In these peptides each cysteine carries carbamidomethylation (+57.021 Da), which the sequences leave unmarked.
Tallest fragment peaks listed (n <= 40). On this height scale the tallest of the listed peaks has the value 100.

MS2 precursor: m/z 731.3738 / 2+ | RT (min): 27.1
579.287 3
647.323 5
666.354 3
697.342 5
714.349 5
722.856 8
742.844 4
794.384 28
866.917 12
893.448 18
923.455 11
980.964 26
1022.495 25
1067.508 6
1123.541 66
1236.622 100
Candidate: PQLTEVSQQFER (secure, 99%)
Formula: C63H100N18O22
Share of listed intensity explained: 76%
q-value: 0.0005
Neutral mass: 1460.733 Da
Peptide ends: one end was not made by the enzyme
Stretches of unproven order: P1-Q2, S7-Q8, Q9-R12
Ion assignments:
| m/z | ion |
|---|---|
| 579.287 | y4 |
| 794.384 | y6 |
| 893.448 | y7 |
| 1022.495 | y8 |
| 1123.541 | y9 |
| 1236.622 | y10 |
| 722.856 | precursor-NH3++ |

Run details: Sample source (organism): Arabidopsis thaliana. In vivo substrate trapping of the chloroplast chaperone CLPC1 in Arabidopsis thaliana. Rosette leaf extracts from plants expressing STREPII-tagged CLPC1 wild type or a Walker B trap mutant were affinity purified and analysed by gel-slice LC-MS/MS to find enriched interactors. The sample: material: rosette leaf, StrepTactin affinity eluate. Digest: trypsin. Instrument of acquisition: Q Exactive.